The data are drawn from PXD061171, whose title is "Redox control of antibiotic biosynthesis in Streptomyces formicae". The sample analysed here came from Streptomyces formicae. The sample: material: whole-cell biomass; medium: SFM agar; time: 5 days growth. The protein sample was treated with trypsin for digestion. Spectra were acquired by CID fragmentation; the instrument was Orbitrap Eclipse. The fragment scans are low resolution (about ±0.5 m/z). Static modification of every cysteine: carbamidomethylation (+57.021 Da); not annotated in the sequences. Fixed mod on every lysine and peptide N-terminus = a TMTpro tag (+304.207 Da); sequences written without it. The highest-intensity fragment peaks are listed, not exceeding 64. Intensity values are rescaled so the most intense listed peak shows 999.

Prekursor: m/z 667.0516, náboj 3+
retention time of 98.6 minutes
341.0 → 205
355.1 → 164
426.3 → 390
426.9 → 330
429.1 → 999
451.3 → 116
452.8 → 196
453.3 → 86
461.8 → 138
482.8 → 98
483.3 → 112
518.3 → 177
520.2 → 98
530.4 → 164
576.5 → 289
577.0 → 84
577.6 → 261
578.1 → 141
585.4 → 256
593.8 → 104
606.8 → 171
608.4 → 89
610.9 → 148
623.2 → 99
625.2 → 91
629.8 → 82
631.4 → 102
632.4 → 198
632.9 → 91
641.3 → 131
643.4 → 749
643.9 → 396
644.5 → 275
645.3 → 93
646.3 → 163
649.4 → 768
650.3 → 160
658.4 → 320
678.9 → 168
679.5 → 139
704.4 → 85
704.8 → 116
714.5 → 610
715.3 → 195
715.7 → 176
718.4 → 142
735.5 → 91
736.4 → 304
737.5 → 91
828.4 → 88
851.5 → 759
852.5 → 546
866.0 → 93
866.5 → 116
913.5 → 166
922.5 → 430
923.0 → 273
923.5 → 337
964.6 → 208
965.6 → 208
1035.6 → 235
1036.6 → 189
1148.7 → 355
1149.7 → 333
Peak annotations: y5 at 530.4; y6 +L at 643.4; y7 +A at 714.5; y8 +H at 851.5; y8++ at 426.3; y9 +I at 964.6; y9++ at 482.8; y11++ +WL at 632.4; y13++ +GS at 704.4; b4 at 649.4; b5 +S at 736.4; b6 +W at 922.5; b7 +L at 1035.6; b8 +I at 1148.7; b10++ +HA at 678.9; b11++ +L at 735.5; b15++ at 913.5; b4-H2O at 631.4; b5-H2O at 718.4; b4 13C at 650.3; y7 13C at 715.3; b5 13C at 737.5; b7 13C at 1036.6
Best candidate: VSTGSWLIHALNAVAR
Conf.: 0.99
Other possibilities: none
Molecular formula: C84[13C]7H148N24[15N]2O24; Monoisotopic mass: 1998.1335 Da; Precursor mass error: -0.3 ppm; Cleavages seen: 10 of 15; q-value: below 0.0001; Protein: O-methyltransferase (KY5_6675, A0A291QJR9); Protein's organism: Streptomyces formicae; Residues whose order the peaks leave open: V1-T3, N12-A15